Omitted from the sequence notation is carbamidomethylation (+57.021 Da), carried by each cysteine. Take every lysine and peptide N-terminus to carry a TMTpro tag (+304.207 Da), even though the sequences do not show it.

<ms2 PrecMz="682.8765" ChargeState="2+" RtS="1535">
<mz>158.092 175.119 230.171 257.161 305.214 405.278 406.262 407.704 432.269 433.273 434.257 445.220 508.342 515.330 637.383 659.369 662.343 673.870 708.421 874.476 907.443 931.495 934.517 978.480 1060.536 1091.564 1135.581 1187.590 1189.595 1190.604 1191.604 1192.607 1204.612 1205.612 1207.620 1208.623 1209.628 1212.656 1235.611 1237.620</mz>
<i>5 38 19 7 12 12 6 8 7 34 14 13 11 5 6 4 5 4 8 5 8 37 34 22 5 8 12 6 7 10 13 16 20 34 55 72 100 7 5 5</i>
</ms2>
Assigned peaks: 175.119 y1, 515.330 y5, 874.476 y10, 931.495 y11, 434.257 b1, 662.343 b5, 907.443 b8, 978.480 b9, 1091.564 b10, 158.092 y1-NH3, 257.161 y2-NH3, 406.262 a1, 673.870 p-H2O^2, 305.214 intact tag
Ranking:
1) EGGGGSTGAIVR 0.99
Modifications: only the fixed ones; Molecular formula: C50[13C]7H98N16[15N]2O20; Monoisotopic mass: 1363.7380 Da; Intensity explained: 25%; Bonds covered: 8 of 11; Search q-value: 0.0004; Protein match: Large ribosomal subunit protein uL5c (RPL5, O04603); Position in protein: 234-245; Taxon: Arabidopsis thaliana; Residues the ladder does not order: S6-T7

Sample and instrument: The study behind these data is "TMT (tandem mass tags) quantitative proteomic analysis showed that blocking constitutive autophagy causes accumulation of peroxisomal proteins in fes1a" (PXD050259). The material is from Arabidopsis thaliana. The sample: material: seedlings; medium: MS solid medium. The digestion used trypsin. Data were collected with HCD fragmentation on Q Exactive HF.